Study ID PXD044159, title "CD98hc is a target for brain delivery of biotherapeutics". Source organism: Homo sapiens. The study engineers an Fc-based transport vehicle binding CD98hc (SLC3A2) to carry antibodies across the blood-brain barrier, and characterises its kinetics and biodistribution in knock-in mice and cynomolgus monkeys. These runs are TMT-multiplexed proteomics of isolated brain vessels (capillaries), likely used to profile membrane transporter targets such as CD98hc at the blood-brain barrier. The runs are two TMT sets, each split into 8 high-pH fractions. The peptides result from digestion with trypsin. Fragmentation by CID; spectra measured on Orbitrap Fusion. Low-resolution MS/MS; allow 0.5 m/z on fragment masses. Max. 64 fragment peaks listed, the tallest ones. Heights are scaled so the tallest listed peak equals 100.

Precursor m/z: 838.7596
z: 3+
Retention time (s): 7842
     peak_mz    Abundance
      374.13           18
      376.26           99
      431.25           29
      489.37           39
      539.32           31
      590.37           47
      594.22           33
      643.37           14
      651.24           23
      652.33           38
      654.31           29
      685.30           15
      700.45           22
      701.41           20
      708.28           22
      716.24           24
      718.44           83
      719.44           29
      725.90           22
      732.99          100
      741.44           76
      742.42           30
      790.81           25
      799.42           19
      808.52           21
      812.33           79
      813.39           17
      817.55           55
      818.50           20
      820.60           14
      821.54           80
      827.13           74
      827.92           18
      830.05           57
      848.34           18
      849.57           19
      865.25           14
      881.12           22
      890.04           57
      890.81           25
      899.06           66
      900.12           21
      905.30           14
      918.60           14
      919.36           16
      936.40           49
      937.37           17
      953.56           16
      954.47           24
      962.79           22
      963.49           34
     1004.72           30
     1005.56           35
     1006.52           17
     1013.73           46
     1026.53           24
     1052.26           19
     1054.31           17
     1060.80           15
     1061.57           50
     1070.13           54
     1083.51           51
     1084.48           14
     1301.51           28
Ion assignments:
mz,ion
376.26,y1
489.37,y2
590.37,y3
652.33,y10++
685.30,b13++
700.45,y4-H2O
718.44,y4
719.44,y4 M+1
732.99,b14-H2O++
817.55,y5
818.50,y5 M+1
849.57,b16++
890.04,b17-H2O++
899.06,b17++
918.60,y6
962.79,b18++
1013.73,b19++
1070.13,b20++
Proposed sequence: AHEAC(cam)GPMEIDSALNTVQTLK(tmt) (90%)
Formula: C103[13C]4H177N28[15N]O36S2 | Cleavages seen: 8 of 20 | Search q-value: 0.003 | Protein: Talin-2 (TLN2, Q9Y4G6) | Species: Homo sapiens | Precursor neutral mass: 2513.257 Da